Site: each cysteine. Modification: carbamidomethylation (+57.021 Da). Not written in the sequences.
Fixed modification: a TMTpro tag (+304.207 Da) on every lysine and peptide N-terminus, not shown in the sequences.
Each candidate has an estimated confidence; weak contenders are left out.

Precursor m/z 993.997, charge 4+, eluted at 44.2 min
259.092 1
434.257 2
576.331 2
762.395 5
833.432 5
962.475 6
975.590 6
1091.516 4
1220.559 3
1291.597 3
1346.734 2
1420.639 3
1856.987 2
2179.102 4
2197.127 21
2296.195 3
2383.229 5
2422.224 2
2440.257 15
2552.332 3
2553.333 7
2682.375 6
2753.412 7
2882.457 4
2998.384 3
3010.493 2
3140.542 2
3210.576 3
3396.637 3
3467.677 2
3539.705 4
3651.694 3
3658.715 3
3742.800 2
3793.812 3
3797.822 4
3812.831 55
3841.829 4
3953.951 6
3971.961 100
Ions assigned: 975.590 [y6] | 1346.734 [y10] | 1856.987 [y15] | 2197.127 [y19] | 2296.195 [y20 +V] | 2383.229 [y21 +S] | 2440.257 [y22 +G] | 2553.333 [y23 +L] | 2682.375 [y24 +E] | 2753.412 [y25 +A] | 2882.457 [y26 +E] | 3140.542 [y28 +EE] | 3539.705 [y33] | 434.257 [b1 +E] | 576.331 [b3 +AA] | 762.395 [b5 +GE] | 833.432 [b6 +A] | 962.475 [b7 +E] | 1091.516 [b8 +E] | 1220.559 [b9 +E] | 1291.597 [b10 +A] | 1420.639 [b11 +E] | 2998.384 [b28] | 2179.102 [y19-H2O] | 2422.224 [y22-H2O]
Leading candidate: EAAGEAEEEAELGSVPGGERPAGEGQGEPSSRPK (prob. 0.90)
Modifications: only the fixed ones | Theoretical neutral mass: 3971.9594 Da | Explained intensity: 39% | Cleavages seen: 16 of 33 | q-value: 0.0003 | Organism: Rattus norvegicus | Order taken from the database: G4-E5, P16-E19, R20-E24, G25-E28, P29-K34

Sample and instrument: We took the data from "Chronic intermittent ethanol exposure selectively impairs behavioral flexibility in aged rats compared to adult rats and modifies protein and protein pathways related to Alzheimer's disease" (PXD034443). Sample source (organism): Rattus norvegicus. The sample: material: hippocampus; time: aged (70 weeks old at start); tmt mix: ethanol gavage and water gavage rats; fraction: 2. Enzymatic digestion was performed using trypsin. Instrument used: Q Exactive HF.